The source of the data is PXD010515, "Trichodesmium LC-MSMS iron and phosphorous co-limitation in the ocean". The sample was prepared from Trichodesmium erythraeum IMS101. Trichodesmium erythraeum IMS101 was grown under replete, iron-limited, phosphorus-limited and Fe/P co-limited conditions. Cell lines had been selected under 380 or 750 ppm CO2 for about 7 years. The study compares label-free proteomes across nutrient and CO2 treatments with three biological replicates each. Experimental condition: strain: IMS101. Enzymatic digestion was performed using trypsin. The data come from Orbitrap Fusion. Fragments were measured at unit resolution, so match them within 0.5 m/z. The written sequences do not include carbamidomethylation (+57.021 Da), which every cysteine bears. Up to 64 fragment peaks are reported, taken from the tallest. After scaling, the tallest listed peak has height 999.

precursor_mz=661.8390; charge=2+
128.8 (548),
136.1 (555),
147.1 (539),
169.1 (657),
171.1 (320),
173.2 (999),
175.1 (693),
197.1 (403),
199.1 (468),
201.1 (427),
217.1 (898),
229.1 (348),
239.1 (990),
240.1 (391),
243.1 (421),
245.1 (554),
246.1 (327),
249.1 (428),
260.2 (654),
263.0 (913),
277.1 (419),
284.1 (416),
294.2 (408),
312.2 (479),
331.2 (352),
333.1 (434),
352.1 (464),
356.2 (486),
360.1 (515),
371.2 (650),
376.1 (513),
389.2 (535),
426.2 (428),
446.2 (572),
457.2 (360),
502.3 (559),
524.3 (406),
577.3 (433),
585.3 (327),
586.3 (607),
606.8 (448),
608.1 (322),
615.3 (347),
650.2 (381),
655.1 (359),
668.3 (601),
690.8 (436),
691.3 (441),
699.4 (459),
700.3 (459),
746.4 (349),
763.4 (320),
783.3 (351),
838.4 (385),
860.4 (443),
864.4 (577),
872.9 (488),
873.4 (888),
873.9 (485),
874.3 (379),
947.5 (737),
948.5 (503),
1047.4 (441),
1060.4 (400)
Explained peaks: y1 = 147.1, y2 = 260.2, b2 = 263.0, b3 = 376.1, y3 = 389.2, y4 = 502.3, b5 = 577.3, y5 = 615.3, y6 = 746.4, y7 = 860.4, y8 = 947.5, y8 isotope = 948.5, y9 = 1060.4
Candidate sequences:
1. M(+15.99)DLSNMIIELK	0.99
Monoisotopic mass: 1321.6622 Da
Intensity explained: 22%
Protein's organism: Trichodesmium erythraeum
Order not shown by the fragments: M1-D2